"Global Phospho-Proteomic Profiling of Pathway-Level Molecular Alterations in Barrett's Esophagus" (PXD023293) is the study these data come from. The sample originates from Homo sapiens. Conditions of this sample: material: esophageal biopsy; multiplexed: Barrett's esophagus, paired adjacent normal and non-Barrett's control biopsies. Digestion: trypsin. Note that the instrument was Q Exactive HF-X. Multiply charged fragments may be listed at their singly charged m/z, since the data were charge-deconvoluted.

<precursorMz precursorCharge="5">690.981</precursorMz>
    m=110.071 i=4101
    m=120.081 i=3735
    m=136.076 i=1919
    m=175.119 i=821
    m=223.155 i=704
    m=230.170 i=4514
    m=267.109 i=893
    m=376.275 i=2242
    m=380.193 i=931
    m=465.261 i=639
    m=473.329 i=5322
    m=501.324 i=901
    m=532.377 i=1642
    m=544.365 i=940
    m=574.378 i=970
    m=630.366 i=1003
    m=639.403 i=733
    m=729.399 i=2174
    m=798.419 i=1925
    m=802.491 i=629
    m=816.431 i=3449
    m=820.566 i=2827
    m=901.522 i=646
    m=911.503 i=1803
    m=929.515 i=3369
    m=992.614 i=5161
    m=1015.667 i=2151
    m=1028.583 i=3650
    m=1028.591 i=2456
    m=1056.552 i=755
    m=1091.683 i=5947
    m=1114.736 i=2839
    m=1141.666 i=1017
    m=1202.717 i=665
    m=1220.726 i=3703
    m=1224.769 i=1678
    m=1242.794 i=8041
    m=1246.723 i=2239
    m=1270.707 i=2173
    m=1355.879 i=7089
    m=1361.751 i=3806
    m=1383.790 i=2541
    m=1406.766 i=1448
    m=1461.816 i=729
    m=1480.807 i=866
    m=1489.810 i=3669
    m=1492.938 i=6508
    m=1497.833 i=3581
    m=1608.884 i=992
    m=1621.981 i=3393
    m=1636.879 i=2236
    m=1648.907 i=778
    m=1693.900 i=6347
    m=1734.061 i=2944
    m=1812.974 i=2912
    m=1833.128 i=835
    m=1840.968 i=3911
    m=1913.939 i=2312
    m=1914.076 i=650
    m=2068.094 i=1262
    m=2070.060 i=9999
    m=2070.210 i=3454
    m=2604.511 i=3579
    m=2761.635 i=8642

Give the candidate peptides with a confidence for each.
(tmt)-ATVEC(cam)VK(tmt)DQFGFINYEVGDSK(tmt)K(tmt)
Match confidence: 99%

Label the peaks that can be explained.
120.081 -> immonium F, 136.076 -> immonium Y, 230.170 -> tag ion, 376.275 -> y1+, 473.329 -> a3+, 501.324 -> b3+, 630.366 -> b4+, 820.566 -> y3+, 992.614 -> y5+, 1091.683 -> y6+, 1202.717 -> y7-H2O+, 1220.726 -> y7+, 1246.723 -> b7+, 1361.751 -> b8+, 1383.790 -> y8+, 1461.816 -> a9+, 1480.807 -> y9-NH3+, 1489.810 -> b9+, 1497.833 -> y9+, 1608.884 -> a10+, 1636.879 -> b10+, 1693.900 -> b11+, 1812.974 -> a12+, 1840.968 -> b12+, 2068.094 -> b14+

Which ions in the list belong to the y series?
y1, y3, y5, y6, y7, y8 and y9.